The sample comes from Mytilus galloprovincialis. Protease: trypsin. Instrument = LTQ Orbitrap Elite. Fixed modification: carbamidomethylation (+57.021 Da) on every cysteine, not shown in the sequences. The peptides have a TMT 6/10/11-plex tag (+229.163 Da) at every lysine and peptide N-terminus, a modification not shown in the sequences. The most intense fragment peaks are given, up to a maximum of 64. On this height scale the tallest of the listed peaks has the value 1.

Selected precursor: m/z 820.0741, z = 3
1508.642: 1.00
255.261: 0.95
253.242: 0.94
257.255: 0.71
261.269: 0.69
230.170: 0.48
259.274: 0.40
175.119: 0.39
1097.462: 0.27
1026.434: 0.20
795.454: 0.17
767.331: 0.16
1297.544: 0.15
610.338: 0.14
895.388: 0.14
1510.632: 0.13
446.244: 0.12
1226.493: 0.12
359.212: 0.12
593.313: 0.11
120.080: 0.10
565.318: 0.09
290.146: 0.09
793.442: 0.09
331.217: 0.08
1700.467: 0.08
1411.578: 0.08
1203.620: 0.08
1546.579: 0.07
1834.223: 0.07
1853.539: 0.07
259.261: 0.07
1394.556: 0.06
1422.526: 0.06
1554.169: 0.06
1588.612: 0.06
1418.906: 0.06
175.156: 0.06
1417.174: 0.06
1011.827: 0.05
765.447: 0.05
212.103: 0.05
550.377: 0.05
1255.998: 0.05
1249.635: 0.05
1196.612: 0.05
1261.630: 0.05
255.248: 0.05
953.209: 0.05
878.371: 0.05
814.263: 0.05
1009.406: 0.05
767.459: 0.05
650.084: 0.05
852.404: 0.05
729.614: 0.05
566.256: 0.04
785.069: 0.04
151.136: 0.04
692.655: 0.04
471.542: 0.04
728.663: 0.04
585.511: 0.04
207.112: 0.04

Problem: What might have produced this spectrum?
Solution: ESFKPNAEAMQGGSFEDR
Confidence: 99%

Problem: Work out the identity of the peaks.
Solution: 175.119 (y1 +R); 290.146 (y2 +D); 566.256 (y4 +FE); 767.331 (y7 +GGS); 895.388 (y8 +Q); 1026.434 (y9 +M); 1097.462 (y10 +A); 1297.544 (y12 +AE); 1411.578 (y13 +N); 1508.642 (y14 +P); 359.212 (b1 +E); 446.244 (b2 +S); 593.313 (b3 +F); 1009.406 (y9-NH3); 1394.556 (y13-NH3); 331.217 (a1); 565.318 (a3); 120.080 (imm. F); 230.170 (intact tag)

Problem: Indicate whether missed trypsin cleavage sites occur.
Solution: No, none.

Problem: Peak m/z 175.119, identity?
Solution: The peak at m/z 175.119 is the ion y1, which here means the last residue (R), charge 1+.

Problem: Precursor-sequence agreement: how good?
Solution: theoretical_mz=820.0739; error=+0.2 ppm.